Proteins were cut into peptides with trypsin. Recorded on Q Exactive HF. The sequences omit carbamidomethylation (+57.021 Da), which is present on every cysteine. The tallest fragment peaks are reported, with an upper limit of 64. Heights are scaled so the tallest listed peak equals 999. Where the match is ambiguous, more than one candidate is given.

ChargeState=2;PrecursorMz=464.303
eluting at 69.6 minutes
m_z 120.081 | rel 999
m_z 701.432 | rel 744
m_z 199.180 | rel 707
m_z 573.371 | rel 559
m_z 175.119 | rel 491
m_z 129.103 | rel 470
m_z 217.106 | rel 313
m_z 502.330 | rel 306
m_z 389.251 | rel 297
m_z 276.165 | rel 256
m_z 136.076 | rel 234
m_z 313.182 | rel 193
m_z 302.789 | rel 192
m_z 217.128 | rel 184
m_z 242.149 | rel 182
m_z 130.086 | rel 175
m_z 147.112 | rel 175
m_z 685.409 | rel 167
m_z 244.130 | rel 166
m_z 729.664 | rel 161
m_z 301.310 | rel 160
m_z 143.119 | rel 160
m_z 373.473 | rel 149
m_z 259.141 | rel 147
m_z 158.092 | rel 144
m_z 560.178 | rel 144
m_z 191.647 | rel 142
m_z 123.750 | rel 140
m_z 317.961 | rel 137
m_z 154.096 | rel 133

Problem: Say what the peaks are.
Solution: y1 175.12, y2 276.17, y3 389.25, y4 502.33, y5 573.37, y6 701.43, y1-NH3 158.09, y2-NH3 259.14, a2 199.18, LQ internal 242.15

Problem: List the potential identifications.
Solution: LLQALLTR, probability 99%

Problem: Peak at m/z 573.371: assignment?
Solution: m/z 573.371 is y5: the last 5 residues (ALLTR), charge 1+.

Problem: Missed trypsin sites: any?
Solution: No site was missed.

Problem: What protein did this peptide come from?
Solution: Pantothenate kinase (coaA, B4F1H9, Proteus mirabilis), residues 106 to 113.